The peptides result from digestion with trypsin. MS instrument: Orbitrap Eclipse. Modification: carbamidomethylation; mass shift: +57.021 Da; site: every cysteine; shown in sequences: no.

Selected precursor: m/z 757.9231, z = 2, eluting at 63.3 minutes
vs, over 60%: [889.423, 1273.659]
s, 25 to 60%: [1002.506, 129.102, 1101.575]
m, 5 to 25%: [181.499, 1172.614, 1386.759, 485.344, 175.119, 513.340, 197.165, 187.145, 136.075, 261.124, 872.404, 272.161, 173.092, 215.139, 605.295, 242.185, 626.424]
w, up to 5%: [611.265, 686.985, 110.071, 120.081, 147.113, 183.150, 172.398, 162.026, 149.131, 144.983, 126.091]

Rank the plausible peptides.
KITAVIPYYGYAR [0.99]

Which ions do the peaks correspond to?
y1 = 175.119; y7 = 889.423; y8 = 1002.506; y9 = 1101.575; y10 = 1172.614; y11 = 1273.659; b2 = 242.185; b5 = 513.340; b6 = 626.424; a5 = 485.344; internal TA = 173.092; internal IT-CO = 187.145; internal IT = 215.139; internal PY = 261.124; internal TAV = 272.161; imm. Y = 136.075

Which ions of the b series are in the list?
b2, b5 and b6.